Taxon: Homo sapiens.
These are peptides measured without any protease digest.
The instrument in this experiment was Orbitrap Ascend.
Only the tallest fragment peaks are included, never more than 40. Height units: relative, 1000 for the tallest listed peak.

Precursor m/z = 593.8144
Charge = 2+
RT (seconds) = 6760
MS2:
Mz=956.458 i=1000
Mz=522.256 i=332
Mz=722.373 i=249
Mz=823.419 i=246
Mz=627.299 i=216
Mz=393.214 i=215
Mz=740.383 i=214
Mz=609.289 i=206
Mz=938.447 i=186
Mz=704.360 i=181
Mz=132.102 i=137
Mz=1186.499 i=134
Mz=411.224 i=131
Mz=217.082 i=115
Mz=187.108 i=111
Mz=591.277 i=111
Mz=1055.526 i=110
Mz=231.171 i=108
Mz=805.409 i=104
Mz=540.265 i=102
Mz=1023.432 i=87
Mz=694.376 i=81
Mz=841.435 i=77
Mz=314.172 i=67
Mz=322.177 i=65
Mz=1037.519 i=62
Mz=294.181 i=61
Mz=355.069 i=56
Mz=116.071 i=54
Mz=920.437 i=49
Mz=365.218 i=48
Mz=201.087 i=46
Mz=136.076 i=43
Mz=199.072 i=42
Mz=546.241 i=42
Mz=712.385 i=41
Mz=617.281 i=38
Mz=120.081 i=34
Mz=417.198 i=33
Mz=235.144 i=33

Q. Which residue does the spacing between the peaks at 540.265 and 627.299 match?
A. Measured gap 87.034 versus residue mass 87.032: a match to serine (S).

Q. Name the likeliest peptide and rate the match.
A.
1. EPLAESITDVL [0.99]

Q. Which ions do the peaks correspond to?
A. b9 956.458 | b5-H2O 522.256 | b7-H2O 722.373 | b8-H2O 823.419 | b6 627.299 | b4-H2O 393.214 | b7 740.383 | b6-H2O 609.289 | b9-H2O 938.447 | y1 132.102 | b4 411.224 | int(ES) 217.082 | b10 1055.526 | y2 231.171 | b5 540.265 | b8 841.435 | int(LAE) 314.172 | b3-H2O 322.177 | b10-H2O 1037.519 | int(AE) 201.087 | int(ES-H2O) 199.072 | a7 712.385 | int(SITD) 417.198